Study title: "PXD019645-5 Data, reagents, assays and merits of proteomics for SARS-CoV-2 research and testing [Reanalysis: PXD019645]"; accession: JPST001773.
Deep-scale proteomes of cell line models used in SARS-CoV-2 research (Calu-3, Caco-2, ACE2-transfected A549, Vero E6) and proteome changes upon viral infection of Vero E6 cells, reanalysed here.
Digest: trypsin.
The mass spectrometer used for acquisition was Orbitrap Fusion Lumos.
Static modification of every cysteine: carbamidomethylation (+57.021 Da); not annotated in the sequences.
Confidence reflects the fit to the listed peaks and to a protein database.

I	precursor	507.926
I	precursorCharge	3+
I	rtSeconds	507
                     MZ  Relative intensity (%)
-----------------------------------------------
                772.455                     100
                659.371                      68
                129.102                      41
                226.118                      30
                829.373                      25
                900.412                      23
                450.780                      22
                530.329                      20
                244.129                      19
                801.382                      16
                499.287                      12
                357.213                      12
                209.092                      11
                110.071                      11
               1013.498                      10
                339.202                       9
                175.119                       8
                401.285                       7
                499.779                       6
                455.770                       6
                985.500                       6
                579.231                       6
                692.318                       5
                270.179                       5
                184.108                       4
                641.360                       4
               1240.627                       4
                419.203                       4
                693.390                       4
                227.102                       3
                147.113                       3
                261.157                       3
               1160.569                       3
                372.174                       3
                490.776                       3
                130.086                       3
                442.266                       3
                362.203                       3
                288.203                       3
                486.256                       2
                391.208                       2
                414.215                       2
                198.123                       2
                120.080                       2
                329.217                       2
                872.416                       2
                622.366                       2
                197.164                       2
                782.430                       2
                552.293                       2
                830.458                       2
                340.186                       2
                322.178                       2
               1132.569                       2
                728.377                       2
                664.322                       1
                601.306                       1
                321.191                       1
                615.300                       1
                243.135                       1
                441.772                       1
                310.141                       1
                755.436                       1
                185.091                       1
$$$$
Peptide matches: {"(-17.03)-QAVHCIHAIFTNK": "99%"}
Modified residues: cyclisation to pyroglutamate on the N-terminus; Molecular formula: C68H104N20O18S; Theoretical neutral mass: 1520.7558 Da; Share of listed intensity explained: 36%; Cleavages seen: 10 of 12; Neutral mass: 1520.756 Da; Order taken from the database: Q1-V3
Labelled peaks: immonium H 110.071 | immonium F 120.080 | y(1)-H2O 129.102 | y(1)-NH3 130.086 | y(1) 147.113 | y(2)-NH3 244.129 | y(2) 261.157 | y(3) 362.203 | a(4) 391.208 | y(10)+++ 414.215 | b(4) 419.203 | y(9)++ 552.293 | b(5) 579.231 | y(5) 622.366 | a(6) 664.322 | b(6) 692.318 | y(6) 693.390 | a(7) 801.382 | b(7) 829.373 | y(7) 830.458 | a(8) 872.416 | b(8) 900.412 | a(9) 985.500 | b(9) 1013.498 | a(10) 1132.569 | b(10) 1160.569 | y(10) 1240.627